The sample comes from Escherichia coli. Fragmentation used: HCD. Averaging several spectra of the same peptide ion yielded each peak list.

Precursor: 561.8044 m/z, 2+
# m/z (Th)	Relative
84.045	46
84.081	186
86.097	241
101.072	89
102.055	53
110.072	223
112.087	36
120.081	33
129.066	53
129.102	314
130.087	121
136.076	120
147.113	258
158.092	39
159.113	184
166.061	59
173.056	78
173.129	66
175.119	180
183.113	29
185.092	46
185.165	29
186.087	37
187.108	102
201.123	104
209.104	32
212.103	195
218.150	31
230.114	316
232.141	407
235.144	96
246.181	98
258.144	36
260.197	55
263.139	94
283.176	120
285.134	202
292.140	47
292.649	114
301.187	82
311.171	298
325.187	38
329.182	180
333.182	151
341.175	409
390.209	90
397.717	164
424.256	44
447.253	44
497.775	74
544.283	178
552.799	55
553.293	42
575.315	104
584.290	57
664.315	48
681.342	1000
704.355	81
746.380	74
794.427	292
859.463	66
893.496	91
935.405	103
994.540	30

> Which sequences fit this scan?
GATVLPH(+57.02)GTGR (prob. 99%)

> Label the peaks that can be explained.
86.10 → imm(L/I)
101.07 → a2
110.07 → imm(H)
112.09 → imm(R-NH3)
129.07 → b2
158.09 → y1-NH3
173.13 → internal TV-CO
175.12 → y1
183.11 → internal TV-H2O
201.12 → internal TV
212.10 → b3-H2O
230.11 → b3
232.14 → y2
292.14 → internal PH(+57.02)
292.65 → y5^2+
301.19 → a4
311.17 → b4-H2O
329.18 → b4
341.18 → y6^2+
390.21 → y4
397.72 → y7^2+
424.26 → b5-H2O
447.25 → y8^2+
497.78 → y9^2+
552.80 → p-H2O^2+
553.29 → p-NH3^2+
584.29 → y5
664.32 → y6-NH3
681.34 → y6
794.43 → y7
893.50 → y8
994.54 → y9

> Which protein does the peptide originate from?
Large ribosomal subunit protein uL1 (rplA, P0A7L0), residues 61 to 71.

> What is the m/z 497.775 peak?
Peak at m/z 497.775, assigned y9^2+: the last 9 residues (TVLPHGTGR), charge 2+.

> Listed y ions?
y1, y2, y4, y5, y6, y7, y8 and y9.

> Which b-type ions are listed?
b2, b3 and b4.